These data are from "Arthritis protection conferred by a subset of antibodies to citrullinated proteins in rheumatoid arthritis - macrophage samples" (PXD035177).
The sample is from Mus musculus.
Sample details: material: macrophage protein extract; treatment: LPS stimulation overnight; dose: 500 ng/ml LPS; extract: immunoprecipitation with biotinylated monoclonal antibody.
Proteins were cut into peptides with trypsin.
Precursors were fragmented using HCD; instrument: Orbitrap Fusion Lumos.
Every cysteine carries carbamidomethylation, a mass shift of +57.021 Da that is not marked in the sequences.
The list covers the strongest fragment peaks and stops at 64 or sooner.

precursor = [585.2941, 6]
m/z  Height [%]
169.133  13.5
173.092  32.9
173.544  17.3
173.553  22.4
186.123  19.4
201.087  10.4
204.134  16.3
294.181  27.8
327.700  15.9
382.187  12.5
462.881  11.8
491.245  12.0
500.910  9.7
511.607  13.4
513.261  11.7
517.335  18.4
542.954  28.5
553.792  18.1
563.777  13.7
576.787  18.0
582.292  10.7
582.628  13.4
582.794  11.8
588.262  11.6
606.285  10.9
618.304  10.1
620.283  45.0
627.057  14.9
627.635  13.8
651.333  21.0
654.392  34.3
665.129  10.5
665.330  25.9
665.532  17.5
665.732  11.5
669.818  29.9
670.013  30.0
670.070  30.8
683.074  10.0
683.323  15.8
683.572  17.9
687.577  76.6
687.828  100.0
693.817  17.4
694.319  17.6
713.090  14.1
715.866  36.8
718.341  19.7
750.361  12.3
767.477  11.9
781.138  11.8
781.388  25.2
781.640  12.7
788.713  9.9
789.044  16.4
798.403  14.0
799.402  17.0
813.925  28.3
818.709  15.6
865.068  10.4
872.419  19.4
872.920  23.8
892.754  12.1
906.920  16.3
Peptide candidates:
1. GKAESDEEKQHFIPFHPVSAENDFLHSLLGK - highly likely, 90%
Mods: none
Molecular formula: C158H236N42O49
Matched intensity: 37%
Bonds covered: 14 of 30
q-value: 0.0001
Organism: Mus musculus
Observed mass: 3505.721 Da
Stretches of unproven order: G1-K2, A3-D6, E7-H11, P14-F15, P17-V18, S19-E21, N22-D23, S27-L29, G30-K31
Labelled peaks: 204.13 [y2 +GK], 517.34 [y5 +SLL], 654.39 [y6 +H], 327.70 [y6^2+], 767.48 [y7 +L], 715.87 [y13^2+], 813.93 [y15^2+ +PV], 542.95 [y15^3+], 670.01 [y18^3+ +PFH], 186.12 [b2 +GK], 588.26 [b6], 620.28 [b11^2+], 693.82 [b12^2+ +F], 462.88 [b12^3+], 750.36 [b13^2+ +I], 872.42 [b15^2+ +PF], 627.64 [b16^3+ +H], 788.71 [b21^3+], 865.07 [b23^3+ +ND], 582.29 [prec-H2O^6+], 382.19 [internal PFH], 694.32 [b12^2+ iso1], 789.04 [b21^3+ iso1], 872.92 [b15^2+ iso1]